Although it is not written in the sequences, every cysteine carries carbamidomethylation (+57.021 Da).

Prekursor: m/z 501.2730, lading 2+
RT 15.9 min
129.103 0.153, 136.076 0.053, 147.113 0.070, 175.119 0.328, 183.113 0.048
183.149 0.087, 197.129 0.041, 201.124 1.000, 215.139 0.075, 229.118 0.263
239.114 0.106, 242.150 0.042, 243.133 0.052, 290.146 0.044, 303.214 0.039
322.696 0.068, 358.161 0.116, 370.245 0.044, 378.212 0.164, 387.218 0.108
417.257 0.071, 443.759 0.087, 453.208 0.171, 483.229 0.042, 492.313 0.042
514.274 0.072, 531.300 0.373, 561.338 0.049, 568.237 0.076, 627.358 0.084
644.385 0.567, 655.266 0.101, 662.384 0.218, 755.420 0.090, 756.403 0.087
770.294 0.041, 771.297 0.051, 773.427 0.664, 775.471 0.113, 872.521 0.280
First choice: DLELNNKR
Certainty: 0.99
Calculated mass: 1000.5302 Da
Observed mass: 1000.531 Da
Identified fragments: y(1) at 175.12, a(2) at 201.12, int LE-CO at 215.14, b(2) at 229.12, int LE at 243.13, y(2) at 303.21, y(5)++ at 322.70, b(3) at 358.16, y(6)-H2O++ at 378.21, y(6)++ at 387.22, y(3) at 417.26, y(7)++ at 443.76, y(4)-NH3 at 514.27, y(4) at 531.30, y(5)-NH3 at 627.36, y(5) at 644.39, y(6)-H2O at 755.42, y(6)-NH3 at 756.40, y(6) at 773.43

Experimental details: Sample origin: Moorella thermoacetica ATCC 39073. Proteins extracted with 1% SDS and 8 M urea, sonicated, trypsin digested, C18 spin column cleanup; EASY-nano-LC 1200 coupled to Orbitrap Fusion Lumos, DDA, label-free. Sample details: strain: ATCC 39073. Digestion enzyme: trypsin. Spectra from Orbitrap Fusion Lumos, fragmentation method HCD.